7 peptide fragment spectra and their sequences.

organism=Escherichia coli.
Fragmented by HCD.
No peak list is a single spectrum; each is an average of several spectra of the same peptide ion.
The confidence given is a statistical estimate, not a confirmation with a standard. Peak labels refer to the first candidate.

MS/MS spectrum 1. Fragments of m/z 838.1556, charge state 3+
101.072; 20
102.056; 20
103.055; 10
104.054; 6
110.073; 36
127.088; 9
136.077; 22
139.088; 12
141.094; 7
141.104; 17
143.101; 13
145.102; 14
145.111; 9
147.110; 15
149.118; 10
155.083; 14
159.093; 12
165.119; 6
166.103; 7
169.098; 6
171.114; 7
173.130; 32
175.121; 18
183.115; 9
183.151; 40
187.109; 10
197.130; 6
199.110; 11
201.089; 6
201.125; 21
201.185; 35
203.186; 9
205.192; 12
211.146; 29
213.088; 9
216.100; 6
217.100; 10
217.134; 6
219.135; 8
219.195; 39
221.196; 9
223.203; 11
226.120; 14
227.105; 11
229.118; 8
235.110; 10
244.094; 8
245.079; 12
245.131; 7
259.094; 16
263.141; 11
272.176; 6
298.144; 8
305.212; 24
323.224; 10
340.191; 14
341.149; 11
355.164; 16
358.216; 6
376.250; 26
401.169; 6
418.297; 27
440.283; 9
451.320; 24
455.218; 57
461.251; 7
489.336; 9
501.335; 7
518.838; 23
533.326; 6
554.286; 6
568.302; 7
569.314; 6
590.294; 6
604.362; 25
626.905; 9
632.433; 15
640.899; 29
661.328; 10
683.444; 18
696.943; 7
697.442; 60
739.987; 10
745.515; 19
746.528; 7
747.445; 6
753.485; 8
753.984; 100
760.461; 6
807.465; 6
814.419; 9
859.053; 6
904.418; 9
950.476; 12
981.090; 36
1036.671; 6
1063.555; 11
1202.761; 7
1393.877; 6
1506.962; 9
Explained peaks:
219.135 → y2 +IS
376.250 → b1 +[+304.2054]-A
489.336 → b2 +I
604.362 → b3 +D
1036.671 → b4 +K[+304.2054]
518.838 → b4^2+
640.899 → b6^2+ +PF
1393.877 → b7 +L
697.442 → b7^2+
1506.962 → b8 +L
753.984 → b8^2+
859.053 → b10^2+ +PI
981.090 → b12^2+ +ED
201.125 → y2-18
340.191 → internal-PIE
358.216 → internal-PFL
455.218 → internal-PIED
554.286 → internal-PIEDV
102.056 → imm. E
305.212 → tag ion
Proposed sequence: [+304.2054]-AIDK[+304.2054]PFLLPIEDVFSIS 0.99

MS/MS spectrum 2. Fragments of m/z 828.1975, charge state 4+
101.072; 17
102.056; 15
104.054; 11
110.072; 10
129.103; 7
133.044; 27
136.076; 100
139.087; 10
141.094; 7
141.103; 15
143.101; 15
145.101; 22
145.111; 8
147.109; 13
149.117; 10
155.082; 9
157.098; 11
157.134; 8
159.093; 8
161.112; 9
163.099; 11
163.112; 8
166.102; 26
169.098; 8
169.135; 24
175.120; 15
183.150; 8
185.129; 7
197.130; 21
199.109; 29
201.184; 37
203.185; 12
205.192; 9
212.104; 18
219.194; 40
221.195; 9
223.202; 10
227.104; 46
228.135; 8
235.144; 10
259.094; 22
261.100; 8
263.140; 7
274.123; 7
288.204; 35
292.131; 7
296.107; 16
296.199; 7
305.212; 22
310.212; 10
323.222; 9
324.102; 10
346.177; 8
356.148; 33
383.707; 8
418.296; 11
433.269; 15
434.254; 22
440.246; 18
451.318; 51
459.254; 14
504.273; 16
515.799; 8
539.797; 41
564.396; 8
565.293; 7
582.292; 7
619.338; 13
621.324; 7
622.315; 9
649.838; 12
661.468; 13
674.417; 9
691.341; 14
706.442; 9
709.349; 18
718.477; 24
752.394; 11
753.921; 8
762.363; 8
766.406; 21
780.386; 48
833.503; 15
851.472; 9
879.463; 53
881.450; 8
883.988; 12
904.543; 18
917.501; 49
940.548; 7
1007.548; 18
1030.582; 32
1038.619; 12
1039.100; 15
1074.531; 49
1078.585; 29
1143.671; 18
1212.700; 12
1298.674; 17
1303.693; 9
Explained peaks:
175.120 → y1 +R
288.204 → y2 +L
1074.531 → y9
753.921 → y10^2+ +K[+304.2054]
883.988 → y12^2+ +FI
940.548 → y13^2+ +L
1038.619 → y15^2+ +PV
434.254 → b1 +[+304.2054]-E
565.293 → b2 +M
622.315 → b3 +G
709.349 → b4 +S
780.386 → b5 +A
879.463 → b6 +V
691.341 → b4-18
762.363 → b5-18
752.394 → a5
851.472 → a6
102.056 → imm. E
104.054 → imm. M
133.044 → imm. C(cam)
305.212 → tag ion
Proposed sequence: [+304.2054]-EMGSAVPEEPVLFIK[+304.2054]PETALC[+57.0215]DLR 0.99

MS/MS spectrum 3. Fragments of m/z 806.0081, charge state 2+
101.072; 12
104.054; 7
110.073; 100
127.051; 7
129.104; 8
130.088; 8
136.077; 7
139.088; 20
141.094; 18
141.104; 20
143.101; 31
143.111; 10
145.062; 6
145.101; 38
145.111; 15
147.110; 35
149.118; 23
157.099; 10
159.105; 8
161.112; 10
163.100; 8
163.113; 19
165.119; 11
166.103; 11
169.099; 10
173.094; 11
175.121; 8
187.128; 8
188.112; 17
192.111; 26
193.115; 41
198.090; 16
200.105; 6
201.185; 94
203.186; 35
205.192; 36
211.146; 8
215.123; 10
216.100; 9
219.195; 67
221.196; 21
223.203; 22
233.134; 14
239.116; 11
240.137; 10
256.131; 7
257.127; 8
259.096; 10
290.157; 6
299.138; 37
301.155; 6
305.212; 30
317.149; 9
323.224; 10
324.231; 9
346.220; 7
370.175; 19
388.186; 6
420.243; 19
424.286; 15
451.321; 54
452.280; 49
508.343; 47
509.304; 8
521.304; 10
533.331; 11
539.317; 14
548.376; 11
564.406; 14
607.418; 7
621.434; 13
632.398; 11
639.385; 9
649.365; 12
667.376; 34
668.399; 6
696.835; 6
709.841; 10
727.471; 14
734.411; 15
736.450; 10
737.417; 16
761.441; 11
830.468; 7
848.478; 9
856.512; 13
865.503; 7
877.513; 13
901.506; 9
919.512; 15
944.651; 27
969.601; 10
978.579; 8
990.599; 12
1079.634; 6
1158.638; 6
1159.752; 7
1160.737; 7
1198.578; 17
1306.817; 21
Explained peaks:
451.321 → y1 +K[+304.2054]
508.343 → y2 +G
944.651 → y6
1159.752 → y8 +SQ
452.280 → b1 +[+304.2054]-F
539.317 → b2 +S
667.376 → b3 +Q
877.513 → b5 +PL
990.599 → b6 +L
521.304 → b2-18
649.365 → b3-18
639.385 → a3
101.072 → imm. Q
305.212 → tag ion
1160.737 → y8 isotope
Proposed sequence: [+304.2054]-FSQPLLLGK[+304.2054] 0.99

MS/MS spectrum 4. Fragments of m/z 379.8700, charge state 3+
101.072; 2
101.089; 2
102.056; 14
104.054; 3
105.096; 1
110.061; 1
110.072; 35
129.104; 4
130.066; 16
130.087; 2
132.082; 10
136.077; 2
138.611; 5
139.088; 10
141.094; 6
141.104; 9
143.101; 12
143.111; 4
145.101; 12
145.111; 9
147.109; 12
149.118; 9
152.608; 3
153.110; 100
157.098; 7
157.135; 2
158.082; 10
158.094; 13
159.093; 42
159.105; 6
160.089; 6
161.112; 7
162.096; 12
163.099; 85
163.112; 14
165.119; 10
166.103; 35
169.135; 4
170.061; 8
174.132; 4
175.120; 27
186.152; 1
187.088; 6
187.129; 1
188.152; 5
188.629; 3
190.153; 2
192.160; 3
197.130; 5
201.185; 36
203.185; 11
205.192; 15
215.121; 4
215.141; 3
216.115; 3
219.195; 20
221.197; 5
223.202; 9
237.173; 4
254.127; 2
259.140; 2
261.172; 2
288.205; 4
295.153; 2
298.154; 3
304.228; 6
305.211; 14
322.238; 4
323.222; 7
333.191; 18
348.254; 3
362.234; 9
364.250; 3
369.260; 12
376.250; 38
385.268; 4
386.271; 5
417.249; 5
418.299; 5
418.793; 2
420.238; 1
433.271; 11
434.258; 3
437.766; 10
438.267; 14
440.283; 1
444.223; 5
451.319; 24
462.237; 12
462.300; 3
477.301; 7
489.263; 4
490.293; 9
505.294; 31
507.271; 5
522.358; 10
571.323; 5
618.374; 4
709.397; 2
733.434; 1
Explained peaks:
175.120 → y1 +R
333.191 → y3 +GT
462.237 → y4 +E
376.250 → b1 +[+304.2054]-A
433.271 → b2 +G
490.293 → b3 +G
158.094 → y1-17
259.140 → y2-17
444.223 → y4-18
348.254 → a1
462.300 → a3
102.056 → imm. E
159.093 → imm. W
305.211 → tag ion
Proposed sequence: [+304.2054]-AGGWEGTR 0.99

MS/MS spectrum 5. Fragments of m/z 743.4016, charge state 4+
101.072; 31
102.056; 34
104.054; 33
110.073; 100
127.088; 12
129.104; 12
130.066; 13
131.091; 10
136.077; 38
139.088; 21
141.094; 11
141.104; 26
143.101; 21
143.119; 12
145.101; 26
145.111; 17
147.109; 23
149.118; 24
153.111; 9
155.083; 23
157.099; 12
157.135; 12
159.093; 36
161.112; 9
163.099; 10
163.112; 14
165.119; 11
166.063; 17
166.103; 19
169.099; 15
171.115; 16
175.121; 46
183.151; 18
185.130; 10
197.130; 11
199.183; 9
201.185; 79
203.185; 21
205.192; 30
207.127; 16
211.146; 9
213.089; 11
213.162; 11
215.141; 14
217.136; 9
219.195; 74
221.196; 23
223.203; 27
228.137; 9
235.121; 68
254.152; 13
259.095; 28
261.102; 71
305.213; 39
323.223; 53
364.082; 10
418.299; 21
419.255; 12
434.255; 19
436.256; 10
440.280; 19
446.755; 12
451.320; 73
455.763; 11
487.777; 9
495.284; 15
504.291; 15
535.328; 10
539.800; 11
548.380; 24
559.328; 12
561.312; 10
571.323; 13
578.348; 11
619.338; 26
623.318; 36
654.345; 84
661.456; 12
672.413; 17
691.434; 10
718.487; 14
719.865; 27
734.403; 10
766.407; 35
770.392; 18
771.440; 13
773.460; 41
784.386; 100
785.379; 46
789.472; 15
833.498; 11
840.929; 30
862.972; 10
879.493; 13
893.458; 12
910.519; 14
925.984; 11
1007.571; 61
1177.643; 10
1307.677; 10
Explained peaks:
175.121 → y1 +R
559.328 → y5
672.413 → y6 +I
773.460 → y7 +T
910.519 → y8 +H
455.763 → y8^2+
1007.571 → y9 +P
504.291 → y9^2+
434.255 → b1 +[+304.2054]-E
487.777 → b6^2+
561.312 → b7^2+ +F
1307.677 → b9 +AD
654.345 → b9^2+
719.865 → b10^2+ +M
784.386 → b11^2+ +E
840.929 → b12^2+ +L
925.984 → b14^2+ +IG
446.755 → y8-18^2+
495.284 → y9-18^2+
254.152 → internal-PGV
102.056 → imm. E
104.054 → imm. M
110.073 → imm. H
305.213 → tag ion
Proposed sequence: [+304.2054]-ERPGVMFADMELIGIPHTIVLGDR 0.99

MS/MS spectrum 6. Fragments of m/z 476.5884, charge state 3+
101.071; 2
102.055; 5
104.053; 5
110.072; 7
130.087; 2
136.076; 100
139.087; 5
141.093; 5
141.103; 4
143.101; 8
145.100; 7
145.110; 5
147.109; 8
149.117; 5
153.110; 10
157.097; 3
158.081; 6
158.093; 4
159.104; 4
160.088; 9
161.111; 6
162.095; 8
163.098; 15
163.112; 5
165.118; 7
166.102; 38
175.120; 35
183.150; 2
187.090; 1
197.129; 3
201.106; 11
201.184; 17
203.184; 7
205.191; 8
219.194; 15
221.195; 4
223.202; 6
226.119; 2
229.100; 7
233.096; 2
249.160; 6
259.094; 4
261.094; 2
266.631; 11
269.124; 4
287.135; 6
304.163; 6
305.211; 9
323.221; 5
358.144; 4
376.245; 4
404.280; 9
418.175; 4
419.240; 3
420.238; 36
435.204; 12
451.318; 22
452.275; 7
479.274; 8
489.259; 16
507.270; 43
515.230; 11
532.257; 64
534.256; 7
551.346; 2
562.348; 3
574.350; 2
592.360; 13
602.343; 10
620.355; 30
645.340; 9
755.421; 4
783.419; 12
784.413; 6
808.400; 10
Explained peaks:
175.120 → y1 +R
304.163 → y2 +E
435.204 → y3 +M
532.257 → y4 +P
266.631 → y4^2+
645.340 → y5 +I
808.400 → y6 +Y
420.238 → b1 +[+304.2054]-D
507.270 → b2 +S
620.355 → b3 +I
783.419 → b4 +Y
158.093 → y1-17
287.135 → y2-17
418.175 → y3-17
515.230 → y4-17
489.259 → b2-18
602.343 → b3-18
479.274 → a2
592.360 → a3
755.421 → a4
201.106 → internal-PM-28
229.100 → internal-PM
233.096 → internal-ME-28
261.094 → internal-ME
358.144 → internal-PME
102.055 → imm. E
104.053 → imm. M
136.076 → imm. Y
305.211 → tag ion
784.413 → b4 isotope
Proposed sequence: [+304.2054]-DSIYIPMER 0.99

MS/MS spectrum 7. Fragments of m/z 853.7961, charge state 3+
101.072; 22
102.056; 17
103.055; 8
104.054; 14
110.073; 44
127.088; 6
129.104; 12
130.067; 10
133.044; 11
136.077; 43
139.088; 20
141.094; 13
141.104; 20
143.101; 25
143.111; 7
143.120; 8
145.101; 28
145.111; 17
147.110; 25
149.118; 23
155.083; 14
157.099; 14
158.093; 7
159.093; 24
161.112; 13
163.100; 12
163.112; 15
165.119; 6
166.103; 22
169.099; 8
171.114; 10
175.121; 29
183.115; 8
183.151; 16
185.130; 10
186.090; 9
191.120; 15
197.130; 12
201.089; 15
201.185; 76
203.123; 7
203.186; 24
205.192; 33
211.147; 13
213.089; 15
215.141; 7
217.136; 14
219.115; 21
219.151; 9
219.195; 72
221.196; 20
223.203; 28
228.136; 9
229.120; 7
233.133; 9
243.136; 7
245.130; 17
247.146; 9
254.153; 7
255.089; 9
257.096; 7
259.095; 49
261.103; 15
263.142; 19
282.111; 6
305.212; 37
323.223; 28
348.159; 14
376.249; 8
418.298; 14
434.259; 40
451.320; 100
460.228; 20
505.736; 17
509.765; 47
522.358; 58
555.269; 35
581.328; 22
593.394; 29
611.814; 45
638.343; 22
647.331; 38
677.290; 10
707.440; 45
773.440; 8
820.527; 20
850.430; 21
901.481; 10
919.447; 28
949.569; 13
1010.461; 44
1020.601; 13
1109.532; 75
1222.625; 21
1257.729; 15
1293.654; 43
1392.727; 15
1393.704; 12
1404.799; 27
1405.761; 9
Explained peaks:
451.320 → y1 +K[+304.2054]
522.358 → y2 +A
593.394 → y3 +A
707.440 → y4 +N
820.527 → y5 +L
949.569 → y6 +E
1020.601 → y7 +A
434.259 → b1 +[+304.2054]-E
581.328 → b2 +F
638.343 → b3 +G
850.430 → b5 +PD
1010.461 → b6 +C[+57.0215]
1109.532 → b7 +V
1222.625 → b8 +L
1293.654 → b9 +A
1392.727 → b10 +V
348.159 → internal-FAE
102.056 → imm. E
133.044 → imm. C(cam)
305.212 → tag ion
Proposed sequence: [+304.2054]-EFGPDC[+57.0215]VLAVFAELNAAK[+304.2054] 0.99